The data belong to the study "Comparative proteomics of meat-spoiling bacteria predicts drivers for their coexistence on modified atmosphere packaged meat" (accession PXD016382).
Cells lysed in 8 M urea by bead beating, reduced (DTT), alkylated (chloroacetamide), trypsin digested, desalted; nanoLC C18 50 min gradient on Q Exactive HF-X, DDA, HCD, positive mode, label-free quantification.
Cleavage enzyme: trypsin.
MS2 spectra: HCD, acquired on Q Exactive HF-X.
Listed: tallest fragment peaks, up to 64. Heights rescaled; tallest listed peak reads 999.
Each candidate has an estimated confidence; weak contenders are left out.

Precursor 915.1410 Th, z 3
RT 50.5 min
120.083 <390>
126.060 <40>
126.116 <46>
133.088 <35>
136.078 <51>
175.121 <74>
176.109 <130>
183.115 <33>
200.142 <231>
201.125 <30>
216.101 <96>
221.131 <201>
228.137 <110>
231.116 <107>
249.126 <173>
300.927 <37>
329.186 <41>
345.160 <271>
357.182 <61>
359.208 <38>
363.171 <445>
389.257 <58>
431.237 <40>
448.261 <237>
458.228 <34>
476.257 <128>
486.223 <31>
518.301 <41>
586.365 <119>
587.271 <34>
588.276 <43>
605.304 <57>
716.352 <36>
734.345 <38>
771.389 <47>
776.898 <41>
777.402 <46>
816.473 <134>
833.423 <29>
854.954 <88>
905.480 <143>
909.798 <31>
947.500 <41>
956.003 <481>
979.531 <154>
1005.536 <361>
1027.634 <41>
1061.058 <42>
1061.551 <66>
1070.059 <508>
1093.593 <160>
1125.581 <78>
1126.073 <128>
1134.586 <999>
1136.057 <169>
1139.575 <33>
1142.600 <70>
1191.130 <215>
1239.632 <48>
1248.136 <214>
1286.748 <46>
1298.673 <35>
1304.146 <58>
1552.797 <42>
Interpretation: FTNIEEVTTRPANQYYGQIETLR
Reliability: confident, 99%
Lower-ranked matches: none found
Modifications: none
Formula: C121H187N33O40
Calculated monoisotopic mass: 2742.3613 Da
Backbone bonds with an ion: 16 of 22
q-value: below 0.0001
Neutral mass: 2742.401 Da
Interpreted peaks: 175.12 (y1); 389.26 (y3); 518.30 (y4); 816.47 (y7); 979.53 (y8); 1142.60 (y9); 1552.80 (y13); 776.90 (y13++); 854.95 (y14++); 905.48 (y15++); 956.00 (y16++); 1005.54 (y17++); 1070.06 (y18++); 1134.59 (y19++); 1191.13 (y20++); 1248.14 (y21++); 1298.67 (y22++); 249.13 (b2); 363.17 (b3); 476.26 (b4); 605.30 (b5); 734.35 (b6); 833.42 (b7); 1061.06 (y18-H2O++); 1061.55 (y18-NH3++); 1125.58 (y19-H2O++); 1126.07 (y19-NH3++); 1239.63 (y21-NH3++); 231.12 (b2-H2O); 345.16 (b3-H2O); 588.28 (b5-NH3); 221.13 (a2); 448.26 (a4); 183.12 (int VT-H2O); 200.14 (int NI-CO); 201.13 (int VT); 216.10 (int TN); 228.14 (int NI); 329.19 (int TNI); 357.18 (int NIE); 359.21 (int TTR); 458.23 (int TNIE); 486.22 (int NIEE); 120.08 (imm. F); 136.08 (imm. Y); 777.40 (y13++ isotope)